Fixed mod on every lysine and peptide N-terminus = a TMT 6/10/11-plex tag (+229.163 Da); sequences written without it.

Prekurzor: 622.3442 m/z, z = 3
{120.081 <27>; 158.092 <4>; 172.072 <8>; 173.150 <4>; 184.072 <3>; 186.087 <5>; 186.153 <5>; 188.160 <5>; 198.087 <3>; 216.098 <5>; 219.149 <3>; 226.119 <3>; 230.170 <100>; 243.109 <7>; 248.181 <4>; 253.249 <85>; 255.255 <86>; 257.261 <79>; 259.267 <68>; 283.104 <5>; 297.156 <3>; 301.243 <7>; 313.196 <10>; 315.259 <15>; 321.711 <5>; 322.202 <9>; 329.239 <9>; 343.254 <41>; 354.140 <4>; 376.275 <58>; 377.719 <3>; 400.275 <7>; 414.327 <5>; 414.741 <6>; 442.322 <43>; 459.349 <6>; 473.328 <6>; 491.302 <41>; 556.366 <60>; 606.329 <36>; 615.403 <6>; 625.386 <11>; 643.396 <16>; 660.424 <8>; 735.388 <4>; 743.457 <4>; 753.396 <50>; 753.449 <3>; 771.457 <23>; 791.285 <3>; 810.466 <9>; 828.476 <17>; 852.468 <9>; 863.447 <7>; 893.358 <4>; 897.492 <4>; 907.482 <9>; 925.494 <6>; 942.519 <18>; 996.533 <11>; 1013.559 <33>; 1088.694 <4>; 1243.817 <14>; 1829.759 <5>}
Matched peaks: y1 +K = 376.275; y2 +D = 491.302; y3 +D = 606.329; y4 +F = 753.396; y5 +V = 852.468; b1 +I = 343.254; b2 +V = 442.322; b3 +N = 556.366; b4 +S = 643.396; b5 +Q = 771.457; b6 +G = 828.476; b7 +N = 942.519; b8 +A = 1013.559; y4-18 = 735.388; b4-18 = 625.386; b5-18 = 753.449; b6-18 = 810.466; b7-17 = 925.494; b8-17 = 996.533; a1 = 315.259; a2 = 414.327; a4 = 615.403; a5 = 743.457; internal QG-28 = 158.092; internal GN = 172.072; internal QG = 186.087; internal SQ-18 = 198.087; internal SQ = 216.098; internal GNA = 243.109; immonium F = 120.081; whole tag = 230.170
Hits:
* IVNSQGNAVFDDK 99%
PTMs: only the fixed ones
Monoisotopic mass: 1864.0096 Da
Backbone bonds with an ion: 12 of 12
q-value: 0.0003
Protein: Cupin type-1 domain-containing protein (KIW84_061704, A0A9D4W4Y0)
Taxon: Pisum sativum
Measured neutral mass: 1864.011 Da
Order not fixed by the main ion series: none

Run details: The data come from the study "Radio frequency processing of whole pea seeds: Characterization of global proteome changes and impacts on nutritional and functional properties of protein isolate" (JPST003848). Sample source (organism): Lathyrus oleraceus subsp. oleraceus. Sample details: material: seed protein isolate. Proteins were proteolysed with trypsin. Instrument used: Q Exactive.